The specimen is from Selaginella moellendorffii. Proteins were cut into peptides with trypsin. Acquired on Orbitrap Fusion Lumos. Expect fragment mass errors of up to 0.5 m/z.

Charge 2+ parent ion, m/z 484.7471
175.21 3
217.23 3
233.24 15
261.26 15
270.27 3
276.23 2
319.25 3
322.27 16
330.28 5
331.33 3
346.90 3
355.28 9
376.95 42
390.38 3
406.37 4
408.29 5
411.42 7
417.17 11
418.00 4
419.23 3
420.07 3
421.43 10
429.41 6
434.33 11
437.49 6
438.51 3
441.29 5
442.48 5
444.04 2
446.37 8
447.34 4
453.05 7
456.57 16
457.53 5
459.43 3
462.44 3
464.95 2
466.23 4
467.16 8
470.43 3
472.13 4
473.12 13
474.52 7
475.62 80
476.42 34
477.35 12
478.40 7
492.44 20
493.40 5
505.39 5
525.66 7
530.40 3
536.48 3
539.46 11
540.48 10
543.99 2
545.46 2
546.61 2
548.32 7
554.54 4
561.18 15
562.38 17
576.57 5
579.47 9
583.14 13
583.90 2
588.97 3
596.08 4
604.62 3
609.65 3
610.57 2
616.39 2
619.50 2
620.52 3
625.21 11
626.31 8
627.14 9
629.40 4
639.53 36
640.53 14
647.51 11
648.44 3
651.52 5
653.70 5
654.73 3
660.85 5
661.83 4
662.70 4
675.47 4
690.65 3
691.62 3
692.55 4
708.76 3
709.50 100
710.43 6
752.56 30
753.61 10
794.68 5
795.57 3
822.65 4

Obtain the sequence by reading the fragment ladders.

The precursor m/z of 484.7471 at charge 2+ translates to a neutral mass of 967.480 Da.

y ions read from the C-terminal end; the starting point is water plus a proton (19.018):
y1 175.21: +156.19 = R
y2 322.27: +147.06 = F
y3 421.43: +99.16 = V
y4 492.44: +71.01 = A
y5 639.53: +147.09 = maybe F, or M(+15.99)
y6 752.56: +113.03 = L/I
Gap from the last y ion to MH+: 215.93 = tentatively C + L/I, or D + T, or E + S, order unknown

Take a proton (1.007) as the start and read the b series from the N-terminus:
b2 217.23: +216.22 = tentatively C + L/I, or D + T, or E + S, order unknown
b3 330.28: +113.05 = L/I
b4 477.35: +147.07 = maybe F, or M(+15.99)
b5 548.32: +70.97 = A
b6 647.51: +99.19 = V
From the end of the b ladder to the whole peptide (MH+, less water): 302.97 = tentatively F + R, or M(+15.99) + R, order unknown

Sequence with mass gaps: (216.22 Da)L(147.07 Da)AVFR. I and L are not distinguished.

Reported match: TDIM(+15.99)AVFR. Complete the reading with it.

TD accounts for the 216.22 gap (calc. 216.075).
M(+15.99) accounts for the 147.07 gap (calc. 147.035).
The peptide's calculated mass is 967.480 Da.

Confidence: 99%
Fragment matches: y1 = 175.21, y2 = 322.27, y3 = 421.43, y4 = 492.44, y5 = 639.53, y6 = 752.56, y6++ = 376.95, y7++ = 434.33, b2 = 217.23, b3 = 330.28, b4 = 477.35, b5 = 548.32, b6 = 647.51, b5-H2O = 530.40, b6-H2O = 629.40, p-H2O++ = 475.62, y4 M+1 = 493.40, y5 M+1 = 640.53, b6 M+1 = 648.44, y6 M+1 = 753.61